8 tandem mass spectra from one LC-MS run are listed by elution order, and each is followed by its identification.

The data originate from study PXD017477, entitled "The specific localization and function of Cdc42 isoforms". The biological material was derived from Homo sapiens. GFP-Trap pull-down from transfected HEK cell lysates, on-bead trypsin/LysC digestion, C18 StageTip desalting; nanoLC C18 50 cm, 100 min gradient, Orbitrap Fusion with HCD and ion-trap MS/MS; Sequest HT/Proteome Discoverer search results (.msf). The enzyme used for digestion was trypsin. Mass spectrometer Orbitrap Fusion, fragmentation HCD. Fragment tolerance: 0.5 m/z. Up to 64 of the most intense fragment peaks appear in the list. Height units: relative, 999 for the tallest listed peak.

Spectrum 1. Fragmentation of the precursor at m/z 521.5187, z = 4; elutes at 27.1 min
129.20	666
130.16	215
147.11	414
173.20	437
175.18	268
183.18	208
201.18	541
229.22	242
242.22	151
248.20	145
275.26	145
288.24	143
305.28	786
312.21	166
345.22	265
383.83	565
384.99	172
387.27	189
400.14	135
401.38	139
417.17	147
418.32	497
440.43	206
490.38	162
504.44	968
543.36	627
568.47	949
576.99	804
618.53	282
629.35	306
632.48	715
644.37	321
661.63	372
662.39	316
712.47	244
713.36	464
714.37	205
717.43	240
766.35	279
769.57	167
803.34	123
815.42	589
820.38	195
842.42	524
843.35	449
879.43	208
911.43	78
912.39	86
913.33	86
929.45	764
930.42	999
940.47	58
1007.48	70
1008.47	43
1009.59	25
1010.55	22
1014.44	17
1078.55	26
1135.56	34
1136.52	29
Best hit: MREIVHIQAGQCGNQIGTK (prob. 0.90)
Identified fragments: 129.20 (y1-H2O), 147.11 (y1), 248.20 (y2), 288.24 (b2), 305.28 (y3), 383.83 (b6(2+)), 400.14 (b3-NH3), 417.17 (b3), 418.32 (y4), 440.43 (b7(2+)), 504.44 (b8(2+)), 568.47 (b10(2+)), 629.35 (b5), 632.48 (b11(2+)), 712.47 (b13(2+)), 717.43 (y7), 766.35 (b6), 769.57 (b14(2+)), 803.34 (y8-NH3), 820.38 (y8), 879.43 (b7), 1007.48 (b8), 1008.47 (b8 13C), 1078.55 (b9), 1135.56 (b10), 1136.52 (b10 13C)

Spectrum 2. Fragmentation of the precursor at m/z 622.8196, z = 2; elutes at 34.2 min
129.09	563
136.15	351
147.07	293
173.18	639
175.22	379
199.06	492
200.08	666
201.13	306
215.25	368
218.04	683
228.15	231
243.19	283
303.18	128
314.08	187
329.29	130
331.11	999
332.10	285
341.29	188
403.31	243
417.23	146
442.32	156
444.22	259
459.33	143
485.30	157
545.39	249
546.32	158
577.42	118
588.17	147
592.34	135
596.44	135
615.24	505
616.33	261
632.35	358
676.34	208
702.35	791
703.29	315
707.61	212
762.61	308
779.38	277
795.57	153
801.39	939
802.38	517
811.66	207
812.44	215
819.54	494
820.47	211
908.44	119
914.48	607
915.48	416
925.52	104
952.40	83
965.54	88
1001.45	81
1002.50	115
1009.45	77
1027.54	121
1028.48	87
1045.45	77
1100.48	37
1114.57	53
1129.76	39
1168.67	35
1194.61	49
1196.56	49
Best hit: NCIIVSPDAGGAK (prob. 0.90)
Identified fragments: 129.09 (y1-H2O), 147.07 (y1), 200.08 (y2-H2O or b2-H2O), 218.04 (b2 or y2), 303.18 (a3), 314.08 (b3-NH3), 331.11 (b3), 403.31 (y5), 444.22 (b4), 615.24 (y7), 616.33 (y7 13C), 702.35 (y8), 703.29 (y8 13C), 801.39 (y9), 802.38 (y9 13C), 914.48 (y10), 915.48 (y10 13C), 952.40 (b10-H2O), 1027.54 (y11), 1028.48 (y11 13C)

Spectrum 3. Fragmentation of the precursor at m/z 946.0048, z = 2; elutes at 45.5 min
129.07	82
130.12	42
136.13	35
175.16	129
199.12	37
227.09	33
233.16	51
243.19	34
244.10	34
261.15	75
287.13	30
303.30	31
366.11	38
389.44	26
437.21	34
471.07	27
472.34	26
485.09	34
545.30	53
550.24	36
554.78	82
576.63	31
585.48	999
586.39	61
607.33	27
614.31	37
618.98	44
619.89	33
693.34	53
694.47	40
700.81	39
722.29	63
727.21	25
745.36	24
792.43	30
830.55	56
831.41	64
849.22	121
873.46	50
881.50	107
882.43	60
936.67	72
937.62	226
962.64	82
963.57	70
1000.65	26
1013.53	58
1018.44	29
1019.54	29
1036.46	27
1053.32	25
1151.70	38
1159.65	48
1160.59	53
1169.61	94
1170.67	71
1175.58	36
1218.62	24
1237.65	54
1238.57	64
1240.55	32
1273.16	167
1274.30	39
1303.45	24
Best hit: MYAALGDPKAPGLGAFRR (prob. 0.99)
Mass error: +0.9 ppm
Bonds covered: 7 of 17
Order not fixed by the main ion series: M1-A3, P8-A10, P11-R17
Identified fragments: 136.13 (imm. Y), 175.16 (y1), 366.11 (b3), 437.21 (b4), 550.24 (b5), 585.48 (y11(2+)), 607.33 (b6), 722.29 (b7), 873.46 (y8), 1018.44 (b10), 1151.70 (y11-H2O), 1169.61 (y11), 1170.67 (y11 13C)

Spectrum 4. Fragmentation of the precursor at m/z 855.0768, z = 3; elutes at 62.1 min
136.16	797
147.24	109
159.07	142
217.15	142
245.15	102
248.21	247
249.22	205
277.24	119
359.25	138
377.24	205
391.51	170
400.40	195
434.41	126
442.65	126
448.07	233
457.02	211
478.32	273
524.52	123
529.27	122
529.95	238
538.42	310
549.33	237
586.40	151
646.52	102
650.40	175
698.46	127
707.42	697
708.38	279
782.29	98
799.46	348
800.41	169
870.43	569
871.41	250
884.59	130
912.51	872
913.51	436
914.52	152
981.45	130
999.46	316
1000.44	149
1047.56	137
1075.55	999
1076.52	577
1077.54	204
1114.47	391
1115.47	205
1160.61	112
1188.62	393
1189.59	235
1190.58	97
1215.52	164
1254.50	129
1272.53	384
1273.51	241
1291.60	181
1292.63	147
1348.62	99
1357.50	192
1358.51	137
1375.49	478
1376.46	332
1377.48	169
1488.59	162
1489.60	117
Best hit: LRQWNTLYLCGTDEYGTATETK (prob. 0.90)
Identified fragments: 136.16 (imm. Y), 147.24 (y1), 159.07 (imm. W), 248.21 (y2), 359.25 (y3-H2O), 377.24 (y3), 400.40 (b6(2+)), 457.02 (b7(2+)), 478.32 (y4), 538.42 (b8(2+)), 549.33 (y5), 646.52 (b10(2+)), 650.40 (y6), 698.46 (b5), 707.42 (y7), 708.38 (y7 13C), 799.46 (b6), 800.41 (b6 13C), 870.43 (y8), 871.41 (y8 13C), 912.51 (b7), 913.51 (b7 13C), 981.45 (y9-H2O or y18-H2O(2+)), 999.46 (y9), 1000.44 (y9 13C), 1047.56 (a8), 1075.55 (b8), 1076.52 (b8 13C), 1114.47 (y10), 1115.47 (y10 13C), 1188.62 (b9), 1189.59 (b9 13C), 1215.52 (y11), 1272.53 (y12), 1273.51 (y12 13C), 1291.60 (b10), 1292.63 (b10 13C), 1348.62 (b11), 1375.49 (y13), 1376.46 (y13 13C), 1488.59 (y14), 1489.60 (y14 13C)

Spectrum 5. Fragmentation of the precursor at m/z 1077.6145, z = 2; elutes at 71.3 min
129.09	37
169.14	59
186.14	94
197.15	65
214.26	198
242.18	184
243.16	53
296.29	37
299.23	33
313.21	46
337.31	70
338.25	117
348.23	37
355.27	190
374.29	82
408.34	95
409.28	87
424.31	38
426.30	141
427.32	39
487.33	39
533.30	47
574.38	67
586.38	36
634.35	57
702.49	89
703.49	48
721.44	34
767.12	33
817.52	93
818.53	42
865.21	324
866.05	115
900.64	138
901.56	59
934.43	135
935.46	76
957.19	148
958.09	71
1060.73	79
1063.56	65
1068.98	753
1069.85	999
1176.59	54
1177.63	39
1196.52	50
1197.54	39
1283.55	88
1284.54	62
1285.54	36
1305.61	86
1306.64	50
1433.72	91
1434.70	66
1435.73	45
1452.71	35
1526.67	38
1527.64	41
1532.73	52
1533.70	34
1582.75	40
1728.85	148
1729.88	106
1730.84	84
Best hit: QILAPVVKEIMDDKSLNIK (prob. 0.99)
Mass error: +0.7 ppm
Bonds covered: 13 of 18
Order not fixed by the main ion series: Q1-I2, P5-V6, M11-D12, N17-K19
Identified fragments: 129.09 (y1-H2O), 214.26 (a2), 242.18 (b2), 337.31 (b3-H2O), 338.25 (b3-NH3), 355.27 (b3), 374.29 (y3), 408.34 (b4-H2O), 426.30 (b4), 427.32 (b4 13C), 487.33 (y4), 574.38 (y5), 702.49 (y6), 721.44 (b7), 767.12 (y13(2+)), 817.52 (y7), 818.53 (y7 13C), 865.21 (y15(2+)), 900.64 (y16(2+)), 957.19 (y17(2+)), 1063.56 (y9), 1068.98 (prec-H2O(2+)), 1176.59 (y10), 1177.63 (y10 13C), 1305.61 (y11), 1306.64 (y11 13C), 1433.72 (y12), 1452.71 (b13), 1532.73 (y13), 1533.70 (y13 13C), 1728.85 (y15), 1729.88 (y15 13C)

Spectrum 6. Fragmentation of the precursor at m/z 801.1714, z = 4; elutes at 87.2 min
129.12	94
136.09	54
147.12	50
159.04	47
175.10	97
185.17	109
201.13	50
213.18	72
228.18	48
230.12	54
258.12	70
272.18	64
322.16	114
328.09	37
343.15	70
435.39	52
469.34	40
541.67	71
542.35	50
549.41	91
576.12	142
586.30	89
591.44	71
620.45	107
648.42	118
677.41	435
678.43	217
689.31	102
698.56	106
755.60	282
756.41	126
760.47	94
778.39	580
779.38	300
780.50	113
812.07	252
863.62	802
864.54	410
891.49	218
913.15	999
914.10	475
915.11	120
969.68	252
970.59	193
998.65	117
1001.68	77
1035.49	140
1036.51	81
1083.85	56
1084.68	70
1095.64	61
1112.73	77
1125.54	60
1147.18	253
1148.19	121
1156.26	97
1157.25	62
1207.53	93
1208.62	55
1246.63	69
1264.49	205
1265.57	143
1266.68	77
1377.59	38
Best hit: RAAAYNLVQHGITNLCVIGGDGSLTGANIFR (prob. 0.90)
Identified fragments: 129.12 (a1), 136.09 (imm. Y), 175.10 (y1), 228.18 (b2), 322.16 (y2), 435.39 (y3), 549.41 (y4), 576.12 (b16(3+) or y11(2+)), 591.44 (b11(2+)), 620.45 (y5), 677.41 (y6), 678.43 (y6 13C), 689.31 (y14(2+) or b13-H2O(2+)), 698.56 (b13(2+)), 755.60 (b14(2+)), 760.47 (b7), 778.39 (y7), 779.38 (y7 13C), 812.07 (b15(2+)), 863.62 (b16(2+)), 891.49 (y8), 913.15 (b17(2+)), 969.68 (b18(2+)), 1035.49 (y10), 1036.51 (y10 13C), 1112.73 (b22(2+)), 1147.18 (b23-H2O(2+)), 1156.26 (b23(2+)), 1207.53 (y12), 1208.62 (y12 13C), 1246.63 (y13-H2O), 1264.49 (y13), 1265.57 (y13 13C), 1377.59 (y14)

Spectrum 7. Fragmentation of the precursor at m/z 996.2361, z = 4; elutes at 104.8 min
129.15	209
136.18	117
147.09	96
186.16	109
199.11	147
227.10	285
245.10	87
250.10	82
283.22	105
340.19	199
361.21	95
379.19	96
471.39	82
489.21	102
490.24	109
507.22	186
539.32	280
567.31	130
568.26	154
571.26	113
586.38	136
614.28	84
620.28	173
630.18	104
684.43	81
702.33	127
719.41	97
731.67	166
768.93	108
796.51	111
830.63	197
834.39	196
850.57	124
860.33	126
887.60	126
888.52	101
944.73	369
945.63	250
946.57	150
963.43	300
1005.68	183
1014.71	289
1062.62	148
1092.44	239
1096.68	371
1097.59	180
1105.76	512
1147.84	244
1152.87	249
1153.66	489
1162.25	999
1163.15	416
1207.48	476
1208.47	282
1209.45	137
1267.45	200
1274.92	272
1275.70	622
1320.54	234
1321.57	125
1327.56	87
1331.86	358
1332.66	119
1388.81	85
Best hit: FDLHTSSHLDTLLEREDLSLPELLDEEDVLQECK (prob. 0.90)
Identified fragments: 129.15 (y1-H2O), 147.09 (y1), 245.10 (b2-H2O), 250.10 (y2), 379.19 (y3), 489.21 (y4-H2O), 507.22 (y4), 614.28 (b5), 620.28 (y5), 684.43 (b12(2+)), 702.33 (y6-NH3), 719.41 (y6), 834.39 (y7), 850.57 (b22(3+)), 963.43 (y8), 1005.68 (b17(2+)), 1092.44 (y9), 1096.68 (b19-H2O(2+)), 1105.76 (b19(2+)), 1162.25 (b20(2+)), 1207.48 (y10), 1208.47 (y10 13C), 1320.54 (y11), 1321.57 (y11 13C), 1331.86 (b23(2+))

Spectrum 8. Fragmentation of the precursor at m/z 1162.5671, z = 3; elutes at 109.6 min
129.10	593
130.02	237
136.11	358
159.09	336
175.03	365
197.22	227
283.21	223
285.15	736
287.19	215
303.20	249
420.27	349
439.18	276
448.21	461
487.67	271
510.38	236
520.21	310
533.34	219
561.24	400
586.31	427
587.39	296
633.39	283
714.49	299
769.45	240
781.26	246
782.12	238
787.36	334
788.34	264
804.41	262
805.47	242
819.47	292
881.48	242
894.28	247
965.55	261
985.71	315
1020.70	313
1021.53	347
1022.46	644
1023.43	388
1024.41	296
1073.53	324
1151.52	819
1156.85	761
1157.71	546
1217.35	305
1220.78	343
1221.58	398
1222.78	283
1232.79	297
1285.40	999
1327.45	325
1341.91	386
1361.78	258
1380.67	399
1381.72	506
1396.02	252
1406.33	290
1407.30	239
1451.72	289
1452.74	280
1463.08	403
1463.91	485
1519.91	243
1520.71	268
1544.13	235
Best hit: GVQYLNEIKDSVVAGFQWATKEGALCEENMR (prob. 0.90)
Identified fragments: 129.10 (a2), 136.11 (imm. Y), 159.09 (imm. W), 175.03 (y1), 285.15 (b3), 420.27 (y3), 448.21 (b4), 533.34 (a5), 561.24 (b5), 781.26 (y6), 787.36 (b15(2+) or b7-NH3), 804.41 (b7), 819.47 (y14(2+)), 894.28 (y7), 965.55 (y8), 985.71 (y17(2+)), 1022.46 (y9), 1023.43 (y9 13C), 1151.52 (y10), 1156.85 (prec-H2O(3+)), 1232.79 (b22(2+)), 1285.40 (y23(2+)), 1341.91 (y24(2+)), 1380.67 (y12), 1406.33 (y25(2+)), 1451.72 (y13), 1452.74 (y13 13C), 1463.08 (y26(2+)), 1519.91 (y27(2+))